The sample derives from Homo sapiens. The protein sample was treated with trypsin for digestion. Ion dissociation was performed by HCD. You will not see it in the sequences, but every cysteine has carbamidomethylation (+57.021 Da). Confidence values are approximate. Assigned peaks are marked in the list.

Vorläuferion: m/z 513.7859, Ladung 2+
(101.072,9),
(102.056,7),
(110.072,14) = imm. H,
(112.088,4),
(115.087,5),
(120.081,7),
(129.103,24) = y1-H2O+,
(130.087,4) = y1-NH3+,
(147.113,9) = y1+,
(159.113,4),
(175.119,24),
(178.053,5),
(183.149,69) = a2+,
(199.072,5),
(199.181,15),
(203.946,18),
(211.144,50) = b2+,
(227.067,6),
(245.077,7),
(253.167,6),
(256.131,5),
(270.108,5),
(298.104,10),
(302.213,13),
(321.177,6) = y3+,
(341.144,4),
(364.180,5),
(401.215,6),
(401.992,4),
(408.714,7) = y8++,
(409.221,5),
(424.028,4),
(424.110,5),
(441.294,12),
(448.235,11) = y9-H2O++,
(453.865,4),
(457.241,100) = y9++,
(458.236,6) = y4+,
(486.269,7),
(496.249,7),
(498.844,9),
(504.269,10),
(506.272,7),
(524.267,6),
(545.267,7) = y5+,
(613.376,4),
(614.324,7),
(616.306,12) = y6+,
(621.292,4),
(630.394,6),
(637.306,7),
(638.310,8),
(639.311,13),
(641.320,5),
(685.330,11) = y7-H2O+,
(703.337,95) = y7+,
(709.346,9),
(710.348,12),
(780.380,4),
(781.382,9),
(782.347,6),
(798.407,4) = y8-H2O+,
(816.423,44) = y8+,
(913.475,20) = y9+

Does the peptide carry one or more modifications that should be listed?
No modification to report.

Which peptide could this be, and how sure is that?
LPISASHSSK (99%)